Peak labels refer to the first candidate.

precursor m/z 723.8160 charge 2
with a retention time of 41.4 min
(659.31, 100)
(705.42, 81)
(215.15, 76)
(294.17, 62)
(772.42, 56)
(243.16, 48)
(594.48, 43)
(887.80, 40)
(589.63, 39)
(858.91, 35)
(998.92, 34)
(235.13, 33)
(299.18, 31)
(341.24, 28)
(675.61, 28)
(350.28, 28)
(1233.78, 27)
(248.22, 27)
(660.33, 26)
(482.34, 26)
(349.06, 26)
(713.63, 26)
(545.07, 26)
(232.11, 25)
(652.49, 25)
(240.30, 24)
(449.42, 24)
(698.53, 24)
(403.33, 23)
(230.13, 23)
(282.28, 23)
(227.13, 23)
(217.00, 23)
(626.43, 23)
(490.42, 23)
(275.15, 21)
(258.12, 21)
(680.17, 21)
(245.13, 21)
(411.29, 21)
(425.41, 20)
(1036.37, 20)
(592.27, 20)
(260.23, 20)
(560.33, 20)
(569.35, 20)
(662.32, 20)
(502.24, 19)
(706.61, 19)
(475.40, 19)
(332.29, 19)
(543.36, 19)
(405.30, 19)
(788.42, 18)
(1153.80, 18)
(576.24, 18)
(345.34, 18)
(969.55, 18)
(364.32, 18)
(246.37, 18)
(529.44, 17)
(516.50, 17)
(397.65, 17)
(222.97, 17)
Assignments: none made
Best candidate: unidentified

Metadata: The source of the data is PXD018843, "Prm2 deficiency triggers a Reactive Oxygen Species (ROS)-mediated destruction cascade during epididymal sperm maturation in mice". Organism of origin: Mus musculus. Sperm lysed in RIPA with DTT; SDS-PAGE, lanes cut into 12 fractions, in-gel tryptic digestion; nanoAcquity LC on HSS-T3 C18 column coupled to LTQ Orbitrap Elite; label-free quantification. enzyme=trypsin. Acquisition details: instrument LTQ Orbitrap Elite, fragmentation CID. MS2 resolution: low (0.5 m/z tolerance).